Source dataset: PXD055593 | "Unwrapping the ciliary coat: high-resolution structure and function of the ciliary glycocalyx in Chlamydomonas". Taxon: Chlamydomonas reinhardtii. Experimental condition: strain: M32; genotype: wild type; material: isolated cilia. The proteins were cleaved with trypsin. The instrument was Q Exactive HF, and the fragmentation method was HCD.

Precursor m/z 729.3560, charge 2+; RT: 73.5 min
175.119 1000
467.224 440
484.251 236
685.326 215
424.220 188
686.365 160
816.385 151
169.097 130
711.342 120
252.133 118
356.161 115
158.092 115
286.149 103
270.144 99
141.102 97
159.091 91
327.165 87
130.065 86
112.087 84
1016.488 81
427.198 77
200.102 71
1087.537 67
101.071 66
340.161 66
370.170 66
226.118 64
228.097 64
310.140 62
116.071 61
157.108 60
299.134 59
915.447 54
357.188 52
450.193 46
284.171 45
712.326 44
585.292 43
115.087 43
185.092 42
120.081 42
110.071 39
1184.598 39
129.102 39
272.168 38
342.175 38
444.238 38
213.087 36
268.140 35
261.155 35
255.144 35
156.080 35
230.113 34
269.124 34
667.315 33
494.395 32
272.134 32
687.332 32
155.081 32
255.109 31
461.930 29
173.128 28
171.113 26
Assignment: WSPATVSGSTPPDR, probability 99%
Modifications: none
Formula: C63H96N18O22
Theoretical neutral mass: 1456.6947 Da
Mass error: +1.9 ppm
Intensity explained: 58%
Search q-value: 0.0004
Measured neutral mass: 1456.697 Da
Order taken from the database: W1-S2, S7-S9, P11-D13
Peak annotations: 112.087 is immonium R-NH3 | 141.102 is int PA-CO | 157.108 is y1-H2O | 158.092 is y1-NH3 | 159.091 is immonium W | 169.097 is int PA | 175.119 is y1 | 185.092 is int SP | 213.087 is int PD | 252.133 is int PAT-H2O | 270.144 is int PAT | 272.134 is y2-H2O | 310.140 is int PPD | 370.170 is y3-NH3 | 467.224 is y4-NH3 | 484.251 is y4 | 585.292 is y5 | 711.342 is b7-H2O | 712.326 is y7-NH3 | 816.385 is y8 | 915.447 is y9 | 1016.488 is y10 | 1087.537 is y11 | 1184.598 is y12